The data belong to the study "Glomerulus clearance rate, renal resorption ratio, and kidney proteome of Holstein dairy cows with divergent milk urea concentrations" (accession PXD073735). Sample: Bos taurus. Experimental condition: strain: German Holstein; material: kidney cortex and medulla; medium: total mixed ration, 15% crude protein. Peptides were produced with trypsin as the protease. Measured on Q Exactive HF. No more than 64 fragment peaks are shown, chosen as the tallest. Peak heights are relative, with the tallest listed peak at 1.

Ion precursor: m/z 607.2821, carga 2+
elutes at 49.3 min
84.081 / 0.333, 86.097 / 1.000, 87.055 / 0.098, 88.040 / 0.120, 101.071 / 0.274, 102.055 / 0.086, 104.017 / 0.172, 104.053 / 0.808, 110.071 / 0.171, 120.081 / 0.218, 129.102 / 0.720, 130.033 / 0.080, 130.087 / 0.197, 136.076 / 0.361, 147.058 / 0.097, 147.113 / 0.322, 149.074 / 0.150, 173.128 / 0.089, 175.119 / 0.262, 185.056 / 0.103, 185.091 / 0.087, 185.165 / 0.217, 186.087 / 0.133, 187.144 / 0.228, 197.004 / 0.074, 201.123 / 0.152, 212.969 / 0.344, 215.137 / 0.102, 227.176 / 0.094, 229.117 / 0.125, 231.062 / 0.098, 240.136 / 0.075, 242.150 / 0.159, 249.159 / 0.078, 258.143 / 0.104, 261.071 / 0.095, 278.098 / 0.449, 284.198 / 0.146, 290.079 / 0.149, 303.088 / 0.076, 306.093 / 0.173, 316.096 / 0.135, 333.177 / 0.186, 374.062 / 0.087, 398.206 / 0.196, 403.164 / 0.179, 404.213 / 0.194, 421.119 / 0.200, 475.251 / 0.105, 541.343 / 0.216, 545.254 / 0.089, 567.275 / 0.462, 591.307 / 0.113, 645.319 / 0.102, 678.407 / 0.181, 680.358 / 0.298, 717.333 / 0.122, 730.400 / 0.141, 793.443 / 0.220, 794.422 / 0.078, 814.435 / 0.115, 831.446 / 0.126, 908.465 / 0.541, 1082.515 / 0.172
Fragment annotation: y1 +K at 147.113 | y3 +GE at 333.177 | y4 +A at 404.213 | y5 +Y at 567.275 | y6 +I at 680.358 | y7 +I at 793.443 | y8 +D at 908.465 | y9 +C[Propionamide] at 1082.515 | b2 +MC[Propionamide] at 306.093 | b3 +D at 421.119 | y1-H2O at 129.102 | y1-NH3 at 130.087 | y2-H2O at 258.143 | a2 at 278.098 | int DI-CO at 201.123 | int II at 227.176 | int DI at 229.117 | int C[Propionamide]D at 290.079 | int C[Propionamide]DI at 403.164 | immonium K-NH3 at 84.081 | immonium L/I at 86.097 | immonium D at 88.040 | immonium E at 102.055 | immonium M at 104.053 | immonium Y at 136.076
Peptide: MC[Propionamide]DIIYAGEK (99%)
Formula: C52H84N12O17S2
Theoretical neutral mass: 1212.5519 Da
Explained intensity: 58%
Cleavages seen: 8 of 9
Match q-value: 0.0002
Measured neutral mass: 1212.550 Da
Order not fixed by the main ion series: G8-E9